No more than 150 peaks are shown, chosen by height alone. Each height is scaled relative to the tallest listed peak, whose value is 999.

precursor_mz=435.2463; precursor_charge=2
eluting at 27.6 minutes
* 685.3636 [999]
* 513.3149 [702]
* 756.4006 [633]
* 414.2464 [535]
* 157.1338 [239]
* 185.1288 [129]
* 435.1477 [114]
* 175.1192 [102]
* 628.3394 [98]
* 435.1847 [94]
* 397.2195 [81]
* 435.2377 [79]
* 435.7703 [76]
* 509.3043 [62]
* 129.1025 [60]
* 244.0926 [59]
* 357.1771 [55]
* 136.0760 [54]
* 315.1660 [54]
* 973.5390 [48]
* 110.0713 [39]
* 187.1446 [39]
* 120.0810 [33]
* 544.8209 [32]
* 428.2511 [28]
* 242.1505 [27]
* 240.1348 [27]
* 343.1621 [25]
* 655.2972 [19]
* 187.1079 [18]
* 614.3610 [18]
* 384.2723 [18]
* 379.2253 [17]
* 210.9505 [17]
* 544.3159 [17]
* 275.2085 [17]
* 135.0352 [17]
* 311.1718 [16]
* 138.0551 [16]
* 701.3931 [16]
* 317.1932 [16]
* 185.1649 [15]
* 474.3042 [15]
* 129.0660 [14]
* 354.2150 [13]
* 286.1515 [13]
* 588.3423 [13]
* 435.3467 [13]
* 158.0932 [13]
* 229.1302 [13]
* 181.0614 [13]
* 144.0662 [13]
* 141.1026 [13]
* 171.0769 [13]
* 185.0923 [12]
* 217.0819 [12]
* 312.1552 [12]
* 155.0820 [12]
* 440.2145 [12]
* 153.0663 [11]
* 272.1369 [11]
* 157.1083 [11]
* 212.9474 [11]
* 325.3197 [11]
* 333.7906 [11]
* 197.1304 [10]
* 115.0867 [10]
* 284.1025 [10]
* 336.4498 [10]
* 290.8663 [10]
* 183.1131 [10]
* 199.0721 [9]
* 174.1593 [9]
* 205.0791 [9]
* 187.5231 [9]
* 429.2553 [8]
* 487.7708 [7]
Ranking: {"LAGDVPAAR": 0.99}
Molecular formula: C37H64N12O12 | Precursor mass error: +1.6 ppm | Bonds covered: 7 of 8 | Neutral mass: 868.478 Da
Interpreted peaks: 685.3636 = y7, 513.3149 = y5, 756.4006 = y8, 414.2464 = y4, 157.1338 = a2, 185.1288 = b2, 175.1192 = y1, 628.3394 = y6, 397.2195 = y4-NH3, 244.0926 = internal AGD, 357.1771 = b4, 242.1505 = b3, 240.1348 = internal PAA, 343.1621 = internal AGDV, 317.1932 = y3, 129.0660 = internal AG, 158.0932 = y1-NH3, 229.1302 = y2-NH3, 312.1552 = internal DVP, 157.1083 = y1-H2O, 197.1304 = internal VP

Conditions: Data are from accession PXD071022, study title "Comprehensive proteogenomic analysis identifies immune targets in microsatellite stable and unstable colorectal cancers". Organism of origin: Homo sapiens. The samples were not digested with a protease. Source instrument: Orbitrap Ascend.